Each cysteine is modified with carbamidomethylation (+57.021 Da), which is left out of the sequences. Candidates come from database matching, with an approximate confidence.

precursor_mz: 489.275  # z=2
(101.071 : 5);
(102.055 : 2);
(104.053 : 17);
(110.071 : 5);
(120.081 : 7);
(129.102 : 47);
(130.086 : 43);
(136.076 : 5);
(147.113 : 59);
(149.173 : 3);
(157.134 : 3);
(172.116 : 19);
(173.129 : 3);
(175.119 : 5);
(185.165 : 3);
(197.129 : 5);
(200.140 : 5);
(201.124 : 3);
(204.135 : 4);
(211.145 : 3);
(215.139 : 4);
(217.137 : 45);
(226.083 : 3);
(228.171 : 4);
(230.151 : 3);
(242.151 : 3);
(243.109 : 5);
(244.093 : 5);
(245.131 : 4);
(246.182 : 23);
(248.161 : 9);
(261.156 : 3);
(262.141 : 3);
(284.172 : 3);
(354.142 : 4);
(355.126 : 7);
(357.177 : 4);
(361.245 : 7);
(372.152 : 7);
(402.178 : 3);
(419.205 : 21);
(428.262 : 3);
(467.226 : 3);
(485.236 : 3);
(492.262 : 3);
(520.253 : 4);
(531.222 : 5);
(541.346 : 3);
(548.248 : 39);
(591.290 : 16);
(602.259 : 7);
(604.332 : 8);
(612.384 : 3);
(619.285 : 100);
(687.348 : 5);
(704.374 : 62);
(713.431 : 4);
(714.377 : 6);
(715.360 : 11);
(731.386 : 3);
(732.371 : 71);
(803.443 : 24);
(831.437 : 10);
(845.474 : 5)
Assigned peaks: b5 = 619.29; b6 = 732.37; a6 = 704.37; y1 = 147.11; y1-H2O = 129.10; y1-NH3 = 130.09; b4 = 548.25; a7 = 803.44; y2 = 246.18; b3 = 419.21; a5 = 591.29; b7 = 831.44; b5-NH3 = 602.26; imm(F) = 120.08; b4-NH3 = 531.22; y2-H2O = 228.17; a4 = 520.25; b3-NH3 = 402.18; imm(E) = 102.06
First choice: RFDEAIVK (99%)
Bond coverage: 5 of 7 | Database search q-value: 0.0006 | Protein match: Tetratricopeptide repeat protein (HMPREF0397_0106, D5RA71) | Protein's organism: Fusobacterium nucleatum | Observed mass: 976.535 Da | Residues whose order the peaks leave open: R1-D3

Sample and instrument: The sample was sourced from Fusobacterium nucleatum subsp. nucleatum ATCC 23726. Sample conditions: strain: ATCC 23726; material: cells; genome: NZ_CP028109.1. Protease used: trypsin. Instrument: Orbitrap Fusion, HCD.